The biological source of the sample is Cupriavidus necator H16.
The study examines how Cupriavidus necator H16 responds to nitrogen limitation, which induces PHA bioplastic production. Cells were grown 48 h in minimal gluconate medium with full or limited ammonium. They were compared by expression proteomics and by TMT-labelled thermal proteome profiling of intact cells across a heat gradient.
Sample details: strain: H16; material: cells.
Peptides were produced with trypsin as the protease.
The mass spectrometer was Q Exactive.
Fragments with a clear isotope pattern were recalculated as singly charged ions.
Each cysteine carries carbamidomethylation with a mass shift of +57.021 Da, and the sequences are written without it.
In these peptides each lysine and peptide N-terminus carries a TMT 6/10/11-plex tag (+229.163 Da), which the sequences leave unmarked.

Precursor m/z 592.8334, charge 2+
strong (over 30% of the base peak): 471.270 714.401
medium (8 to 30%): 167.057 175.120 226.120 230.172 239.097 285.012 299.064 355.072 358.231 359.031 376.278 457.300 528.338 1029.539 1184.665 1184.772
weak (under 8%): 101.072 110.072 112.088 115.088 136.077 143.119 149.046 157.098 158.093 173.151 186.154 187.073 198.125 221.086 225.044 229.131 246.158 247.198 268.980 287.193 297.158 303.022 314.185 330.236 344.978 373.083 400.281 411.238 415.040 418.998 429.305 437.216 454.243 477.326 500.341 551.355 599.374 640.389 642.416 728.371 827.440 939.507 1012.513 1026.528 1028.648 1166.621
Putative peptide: QVAADPQAR
ID confidence: very strong
PTMs: only the fixed ones
Molecular formula: C47[13C]4H86N15[15N]O16
Bonds covered: 7 of 8
Protein match: Cbb3-type cytochrome c oxidase subunit (ccoP, Q0K9A9)
Position in protein: 124-132
Measured neutral mass: 1183.652 Da
Order taken from the database: P6-Q7
Assignments:
* 175.120 = y1+
* 246.158 = y2+
* 471.270 = y4+
* 728.371 = y7+
* 827.440 = y8+
* 358.231 = b1+
* 457.300 = b2+
* 528.338 = b3+
* 599.374 = b4+
* 714.401 = b5+
* 939.507 = b7+
* 158.093 = y1-NH3+
* 229.131 = y2-NH3+
* 454.243 = y4-NH3+
* 330.236 = a1+
* 429.305 = a2+
* 500.341 = a3+
* 1184.665 = parent+
* 187.073 = AD internal
* 198.125 = PQ-CO internal
* 226.120 = PQ internal
* 297.158 = PQA internal
* 101.072 = imm. Q
* 112.088 = imm. R-NH3
* 230.172 = cleaved tag